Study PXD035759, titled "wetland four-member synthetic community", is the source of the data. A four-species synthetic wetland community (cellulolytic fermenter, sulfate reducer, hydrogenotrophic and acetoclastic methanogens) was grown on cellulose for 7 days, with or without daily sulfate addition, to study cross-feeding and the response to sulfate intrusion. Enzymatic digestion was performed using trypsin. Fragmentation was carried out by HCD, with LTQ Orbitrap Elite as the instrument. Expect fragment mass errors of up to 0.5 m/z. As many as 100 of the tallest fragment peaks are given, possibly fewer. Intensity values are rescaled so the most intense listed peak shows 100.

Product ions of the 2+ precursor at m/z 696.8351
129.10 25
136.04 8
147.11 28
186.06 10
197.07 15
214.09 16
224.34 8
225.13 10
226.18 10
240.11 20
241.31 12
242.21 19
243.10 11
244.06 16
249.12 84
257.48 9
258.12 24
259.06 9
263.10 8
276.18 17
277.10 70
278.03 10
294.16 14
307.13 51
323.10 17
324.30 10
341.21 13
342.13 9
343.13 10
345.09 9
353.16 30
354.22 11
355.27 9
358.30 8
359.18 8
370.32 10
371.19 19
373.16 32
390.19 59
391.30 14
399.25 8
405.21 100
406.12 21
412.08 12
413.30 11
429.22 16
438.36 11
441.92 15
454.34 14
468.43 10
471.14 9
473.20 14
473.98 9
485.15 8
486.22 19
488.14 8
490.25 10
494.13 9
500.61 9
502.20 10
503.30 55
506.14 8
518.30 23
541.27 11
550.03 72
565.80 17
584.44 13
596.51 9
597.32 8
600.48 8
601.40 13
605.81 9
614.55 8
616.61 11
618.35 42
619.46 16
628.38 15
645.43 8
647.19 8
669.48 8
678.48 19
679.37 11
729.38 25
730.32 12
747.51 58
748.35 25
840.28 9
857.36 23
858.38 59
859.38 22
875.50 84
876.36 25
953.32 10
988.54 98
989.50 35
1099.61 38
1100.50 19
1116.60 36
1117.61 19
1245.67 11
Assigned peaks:
y1-H2O	129.10
y1	147.11
a2	249.12
y2	276.18
b2	277.10
y3-NH3	373.16
y3	390.19
y3 isotope	391.30
b3	405.21
b3 isotope	406.12
y7++	438.36
a4	490.25
y4	503.30
b4	518.30
y5	618.35
y5 isotope	619.46
b5-H2O	628.38
y6-H2O	729.38
y6	747.51
y6 isotope	748.35
y7-NH3	858.38
y7-NH3 isotope	859.38
y7	875.50
y7 isotope	876.36
y8	988.54
y8 isotope	989.50
y9-NH3 or b9-H2O	1099.61
y9	1116.60
y10	1245.67
Match: FEQLQEDINEK 0.99
Precursor error: -0.9 ppm; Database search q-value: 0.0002; Protein match: Protein translocase subunit SecA (secA, B8I4V4); Residues: 711-721; Organism: Ruminiclostridium cellulolyticum; Precursor neutral mass: 1391.656 Da; Residues the ladder does not order: none